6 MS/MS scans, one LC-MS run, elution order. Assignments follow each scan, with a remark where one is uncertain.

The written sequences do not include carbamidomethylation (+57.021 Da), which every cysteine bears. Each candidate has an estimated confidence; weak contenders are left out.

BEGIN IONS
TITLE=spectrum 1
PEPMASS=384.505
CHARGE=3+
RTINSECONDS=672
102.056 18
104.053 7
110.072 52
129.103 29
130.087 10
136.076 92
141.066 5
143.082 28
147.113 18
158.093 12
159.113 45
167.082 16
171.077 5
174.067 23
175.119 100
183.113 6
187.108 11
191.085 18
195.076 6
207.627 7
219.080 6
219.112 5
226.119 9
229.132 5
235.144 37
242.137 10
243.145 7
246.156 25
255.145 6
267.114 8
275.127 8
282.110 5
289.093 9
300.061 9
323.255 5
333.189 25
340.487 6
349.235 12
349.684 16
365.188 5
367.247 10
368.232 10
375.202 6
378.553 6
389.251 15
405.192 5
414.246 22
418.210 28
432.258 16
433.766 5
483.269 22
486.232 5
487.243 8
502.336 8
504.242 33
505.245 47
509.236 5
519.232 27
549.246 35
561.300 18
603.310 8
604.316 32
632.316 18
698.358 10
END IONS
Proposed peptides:
1. QMEDSEGTVR, probability 0.75
2. LNSEGM(+15.99)EEAR, probability 0.10
What each peak is (best match): 102.056 = imm E, 104.053 = imm M, 158.093 = y1-NH3, 175.119 = y1, 207.627 = y4-H2O^2+, 414.246 = y4-H2O, 432.258 = y4, 561.300 = y5

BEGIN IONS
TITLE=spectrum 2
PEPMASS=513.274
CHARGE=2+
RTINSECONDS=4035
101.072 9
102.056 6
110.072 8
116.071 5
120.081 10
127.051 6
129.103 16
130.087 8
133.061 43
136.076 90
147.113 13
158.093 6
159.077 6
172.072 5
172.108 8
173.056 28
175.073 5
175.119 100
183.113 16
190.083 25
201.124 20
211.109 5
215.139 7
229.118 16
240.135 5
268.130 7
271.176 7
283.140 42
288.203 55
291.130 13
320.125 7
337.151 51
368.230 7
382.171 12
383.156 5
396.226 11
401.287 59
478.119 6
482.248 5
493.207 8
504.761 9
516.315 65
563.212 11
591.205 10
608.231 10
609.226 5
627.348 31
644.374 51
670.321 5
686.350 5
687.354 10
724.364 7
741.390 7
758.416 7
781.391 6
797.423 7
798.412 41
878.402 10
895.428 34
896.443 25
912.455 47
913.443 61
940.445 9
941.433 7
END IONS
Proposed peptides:
1. LD(-18.01)GNQDLIR, probability 0.85
Cleavages seen: 8 of 8 | From protein: Isocitrate dehydrogenase [NADP], mitochondrial (IDH2, P48735) | Location: 385-393 | Stretches of unproven order: none
What each peak is: 101.072 = imm Q, 158.093 = y1-NH3, 172.072 = int. GN, 175.119 = y1, 183.113 = a2, 201.124 = int. DL-CO, 211.109 = b2, 229.118 = int. DL, 240.135 = a3, 268.130 = b3, 271.176 = y2-NH3, 288.203 = y2, 382.171 = b4, 401.287 = y3, 493.207 = b5-NH3, 504.761 = p-NH3^2+, 516.315 = y4, 608.231 = b6-NH3, 627.348 = y5-NH3, 644.374 = y5, 741.390 = y6-NH3, 758.416 = y6, 797.423 = y7-H2O, 798.412 = y7-NH3, 895.428 = y8-NH3, 912.455 = y8

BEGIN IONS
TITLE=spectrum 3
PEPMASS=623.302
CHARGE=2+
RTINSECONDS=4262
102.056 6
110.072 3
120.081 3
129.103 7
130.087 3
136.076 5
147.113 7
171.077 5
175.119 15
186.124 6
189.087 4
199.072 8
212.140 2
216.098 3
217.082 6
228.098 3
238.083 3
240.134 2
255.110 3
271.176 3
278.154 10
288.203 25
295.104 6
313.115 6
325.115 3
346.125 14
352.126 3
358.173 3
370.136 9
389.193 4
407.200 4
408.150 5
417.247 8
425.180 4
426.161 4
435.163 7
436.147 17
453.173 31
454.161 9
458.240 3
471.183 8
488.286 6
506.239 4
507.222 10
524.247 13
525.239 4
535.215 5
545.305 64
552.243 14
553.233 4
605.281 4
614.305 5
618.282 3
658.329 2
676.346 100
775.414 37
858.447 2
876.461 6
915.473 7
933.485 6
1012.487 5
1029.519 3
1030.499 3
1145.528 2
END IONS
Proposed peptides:
1. ES(-18.01)NGTVMGAELR, probability 0.30
2. E(-18.01)SNGTVMGAELR, probability 0.20
What each peak is (best match): 102.056 = a1, 171.077 = a2, 175.119 = y1, 199.072 = b2, 271.176 = y2-NH3, 288.203 = y2, 295.104 = b3-H2O, 313.115 = b3, 352.126 = b4-H2O, 370.136 = b4, 417.247 = y3, 453.173 = b5-H2O, 454.161 = b5-NH3, 458.240 = y9-H2O^2+, 471.183 = b5, 488.286 = y4, 545.305 = y5, 552.243 = b6-H2O, 658.329 = y6-H2O, 676.346 = y6, 775.414 = y7, 858.447 = y8-H2O, 876.461 = y8, 915.473 = y9-H2O, 933.485 = y9, 1029.519 = y10-H2O, 1030.499 = y10-NH3

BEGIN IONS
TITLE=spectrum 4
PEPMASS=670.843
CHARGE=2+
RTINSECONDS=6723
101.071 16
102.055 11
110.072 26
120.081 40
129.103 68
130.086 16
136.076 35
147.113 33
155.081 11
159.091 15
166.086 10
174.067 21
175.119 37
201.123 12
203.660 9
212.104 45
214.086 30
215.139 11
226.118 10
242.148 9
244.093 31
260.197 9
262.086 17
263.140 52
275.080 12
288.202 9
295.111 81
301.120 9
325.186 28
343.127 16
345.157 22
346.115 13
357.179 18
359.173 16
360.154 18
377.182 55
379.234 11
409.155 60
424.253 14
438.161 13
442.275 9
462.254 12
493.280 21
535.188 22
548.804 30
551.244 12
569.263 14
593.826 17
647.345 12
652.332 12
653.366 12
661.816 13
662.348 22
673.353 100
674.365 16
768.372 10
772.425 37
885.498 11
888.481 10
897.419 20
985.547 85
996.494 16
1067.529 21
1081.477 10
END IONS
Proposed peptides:
1. EDPNLVPSIS(+27.99)NK, probability 0.20
2. EDPNLVPS(+27.99)ISNK, probability 0.20
What each peak is (best match): 102.055 = a1, 129.103 = y1-H2O, 130.086 = y1-NH3, 147.113 = y1, 438.161 = b4-H2O, 548.804 = y10^2+, 551.244 = b5-H2O, 569.263 = b5, 673.353 = y6, 772.425 = y7, 885.498 = y8

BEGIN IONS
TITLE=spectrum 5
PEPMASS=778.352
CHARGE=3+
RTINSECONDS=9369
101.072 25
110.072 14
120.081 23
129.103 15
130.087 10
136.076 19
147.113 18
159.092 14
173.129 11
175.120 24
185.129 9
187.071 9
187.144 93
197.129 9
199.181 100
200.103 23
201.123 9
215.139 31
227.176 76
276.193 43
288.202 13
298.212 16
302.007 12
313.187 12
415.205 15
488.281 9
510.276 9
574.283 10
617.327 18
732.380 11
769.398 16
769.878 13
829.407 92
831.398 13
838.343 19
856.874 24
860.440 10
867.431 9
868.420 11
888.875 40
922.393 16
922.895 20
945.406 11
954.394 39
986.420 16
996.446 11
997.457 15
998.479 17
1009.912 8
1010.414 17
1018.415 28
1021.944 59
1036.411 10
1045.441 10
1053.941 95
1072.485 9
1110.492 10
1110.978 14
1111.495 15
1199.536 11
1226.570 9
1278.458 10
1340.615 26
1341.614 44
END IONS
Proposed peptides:
1. ILAQMTGTEFM(+15.99)QDPDEEALR and a sodium ion in place of a proton (+21.982 Da), position not fixed by the fragments, probability 0.85
2. ILAQM(+15.99)TGTEFMQDPDEEALR plus a sodium ion in place of a proton (+21.982 Da), site not determined, probability 0.05
From protein: LIM domain-binding protein 3 (LDB3, O75112) | Location: 277-296
What each peak is (best match): 101.072 = imm Q, 120.081 = imm F, 175.120 = y1, 185.129 = int. LA, 199.181 = a2, 200.103 = int. AQ, 227.176 = b2, 288.202 = y2, 298.212 = b3, 313.187 = int. LAQ, 415.205 = y7^2+, 488.281 = y4, 617.327 = y5, 829.407 = y7, 838.343 = y14^2+, 856.874 = y15-CH4SO^2+, 888.875 = y15^2+, 922.393 = y16-CH4SO^2+, 922.895 = y16-CH4SO^2+ 13C, 954.394 = y16^2+, 986.420 = y17-CH4SO^2+, 1009.912 = y17-NH3^2+, 1010.414 = y17-NH3^2+ 13C, 1018.415 = y17^2+, 1021.944 = y18-CH4SO^2+, 1045.441 = y18-NH3^2+, 1053.941 = y18^2+, 1072.485 = y9, 1110.492 = y19^2+

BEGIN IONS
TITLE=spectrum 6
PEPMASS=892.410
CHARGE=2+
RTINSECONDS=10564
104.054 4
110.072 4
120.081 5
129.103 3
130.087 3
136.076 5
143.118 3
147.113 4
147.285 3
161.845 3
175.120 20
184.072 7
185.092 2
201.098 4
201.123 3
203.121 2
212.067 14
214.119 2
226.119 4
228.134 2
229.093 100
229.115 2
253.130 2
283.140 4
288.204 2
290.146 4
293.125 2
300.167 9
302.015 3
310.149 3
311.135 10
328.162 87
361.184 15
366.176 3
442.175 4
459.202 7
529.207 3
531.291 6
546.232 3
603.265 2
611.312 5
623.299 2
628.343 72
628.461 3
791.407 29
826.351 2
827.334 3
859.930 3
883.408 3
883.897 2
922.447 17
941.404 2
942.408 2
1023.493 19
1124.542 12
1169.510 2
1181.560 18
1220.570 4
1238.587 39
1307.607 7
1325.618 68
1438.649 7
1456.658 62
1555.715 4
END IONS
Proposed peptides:
1. NNVMSGGTTMYPGIADR, probability 0.99
Cleavages seen: 14 of 16 | From protein: Actin, alpha skeletal muscle (ACTA1, P68133) | Location: 298-314 | Peptide ends: one end was not made by the enzyme | Stretches of unproven order: G13-I14
What each peak is: 104.054 = imm M, 136.076 = imm Y, 175.120 = y1, 201.098 = a2, 212.067 = b2-NH3, 214.119 = int. NV, 229.093 = b2, 290.146 = y2, 300.167 = a3, 310.149 = b3-H2O, 311.135 = b3-NH3, 328.162 = b3, 361.184 = y3, 442.175 = b4-NH3, 459.202 = b4, 529.207 = b5-NH3, 531.291 = y5, 546.232 = b5, 611.312 = y6-NH3, 628.343 = y6, 791.407 = y7, 883.408 = p-H2O^2+, 883.897 = p-NH3^2+, 922.447 = y8, 1023.493 = y9, 1124.542 = y10, 1181.560 = y11, 1220.570 = y12-H2O, 1238.587 = y12, 1307.607 = y13-H2O, 1325.618 = y13, 1438.649 = y14-H2O, 1456.658 = y14, 1555.715 = y15

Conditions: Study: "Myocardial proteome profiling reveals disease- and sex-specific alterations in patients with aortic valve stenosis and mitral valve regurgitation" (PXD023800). This sample is of Homo sapiens origin. Left ventricular myocardial biopsies from patients with aortic valve stenosis, mitral valve regurgitation and healthy donor hearts were profiled by label-free proteomics to find disease- and sex-specific protein changes. Individual samples were measured on an Orbitrap Fusion, and a pooled reference peptide mix from all groups was measured on a Q Exactive HF-X. Sample conditions: run type: pooled QC; method: Q Exactive HF-X, label-free data-dependent acquisition, unfractionated. Proteins were digested with trypsin. The fragments were produced by HCD.